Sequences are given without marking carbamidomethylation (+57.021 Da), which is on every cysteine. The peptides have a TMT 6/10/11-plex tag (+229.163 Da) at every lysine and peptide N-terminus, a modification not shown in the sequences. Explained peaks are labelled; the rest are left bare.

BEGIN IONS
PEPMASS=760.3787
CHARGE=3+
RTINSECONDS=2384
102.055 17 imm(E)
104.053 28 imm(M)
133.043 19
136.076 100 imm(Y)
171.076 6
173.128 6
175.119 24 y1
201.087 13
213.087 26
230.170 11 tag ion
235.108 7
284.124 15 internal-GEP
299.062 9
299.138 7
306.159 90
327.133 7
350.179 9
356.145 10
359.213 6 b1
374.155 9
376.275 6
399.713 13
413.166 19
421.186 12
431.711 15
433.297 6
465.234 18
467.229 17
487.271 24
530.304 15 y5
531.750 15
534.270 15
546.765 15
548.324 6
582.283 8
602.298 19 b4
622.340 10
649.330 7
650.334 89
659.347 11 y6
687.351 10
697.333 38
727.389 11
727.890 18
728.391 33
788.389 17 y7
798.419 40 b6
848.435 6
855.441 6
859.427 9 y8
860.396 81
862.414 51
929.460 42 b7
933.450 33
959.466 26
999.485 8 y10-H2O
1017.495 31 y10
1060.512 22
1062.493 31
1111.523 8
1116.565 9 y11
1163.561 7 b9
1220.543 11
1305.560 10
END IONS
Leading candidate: EGGEPVMYAVGTAEEGANLR
P(correct): 0.99
Molecular formula: C94[13C]4H156N25[15N]O34S; Precursor mass error: +1.8 ppm; Backbone bonds with an ion: 11 of 19; Order taken from the database: G2-E4, P5-V6, Y8-A9, G11-T12, G16-L19
Likely also present: EQYPDAECTVYYIDMR (3+), giving 306.16 -> y2; 421.19 -> y3; 487.27 -> b2; 534.27 -> y4; 650.33 -> b3; 697.33 -> y5; 860.40 -> y6; 862.41 -> b5; 933.45 -> b6; 959.47 -> y7; 1060.51 -> y8; 1062.49 -> b7; 1220.54 -> y9

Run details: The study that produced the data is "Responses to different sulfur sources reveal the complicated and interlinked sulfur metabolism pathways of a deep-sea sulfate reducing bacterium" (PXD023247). Source species: Oceanidesulfovibrio marinus. Sample details: run type: fraction series; strain: CS1; material: cells. Protease used: trypsin. The peptide ions were fragmented by HCD; the mass spectrometer was Q Exactive Plus.